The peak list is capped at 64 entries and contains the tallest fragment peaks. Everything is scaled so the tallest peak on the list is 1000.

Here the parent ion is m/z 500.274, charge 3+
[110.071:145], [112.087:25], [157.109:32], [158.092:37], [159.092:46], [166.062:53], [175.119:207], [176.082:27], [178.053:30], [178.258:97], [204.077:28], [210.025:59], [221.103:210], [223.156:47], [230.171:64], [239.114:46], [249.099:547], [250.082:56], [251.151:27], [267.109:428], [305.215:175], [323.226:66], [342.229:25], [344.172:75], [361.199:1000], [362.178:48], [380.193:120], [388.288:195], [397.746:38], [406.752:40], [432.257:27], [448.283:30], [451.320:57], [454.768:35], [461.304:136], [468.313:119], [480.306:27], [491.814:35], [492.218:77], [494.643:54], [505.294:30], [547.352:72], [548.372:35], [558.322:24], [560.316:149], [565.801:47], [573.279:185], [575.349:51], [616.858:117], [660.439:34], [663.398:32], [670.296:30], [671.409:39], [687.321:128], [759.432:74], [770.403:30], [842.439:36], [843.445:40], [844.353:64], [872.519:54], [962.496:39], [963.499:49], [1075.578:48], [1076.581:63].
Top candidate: EHIK[TMTpro]NPDWR - very high, 99%
Calculated mass: 1497.8013 Da
Intensity explained: 64%
Bonds covered: 6 of 8
Source protein: Importin subunit beta-1 (Kpnb1, P70168)
Position in protein: 373-381
Marked peaks:
mz,ion
361.199,y2
249.099,b2-H2O
267.109,b2
175.119,y1
573.279,y4
305.215,intact tag
560.316,y6 2+
110.071,imm H
687.321,y5
380.193,b3
616.858,y7 2+
344.172,y2-NH3
759.432,internal-K[TMTpro]NPD
547.352,internal-K[TMTpro]N
223.156,internal-HI-CO
239.114,a2
159.092,imm W
406.752,b4 2+
397.746,b4-H2O 2+
158.092,y1-NH3
454.768,b5-H2O 2+
660.439,internal-IK[TMTpro]N
157.109,y1-H2O
670.296,y5-NH3
251.151,internal-HI
112.087,imm R-NH3

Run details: This one is from Mus musculus. The sample: material: heart. The peptides come from proteins digested with trypsin. Mass spectrometer: Orbitrap Fusion Lumos. Fragmentation method: HCD.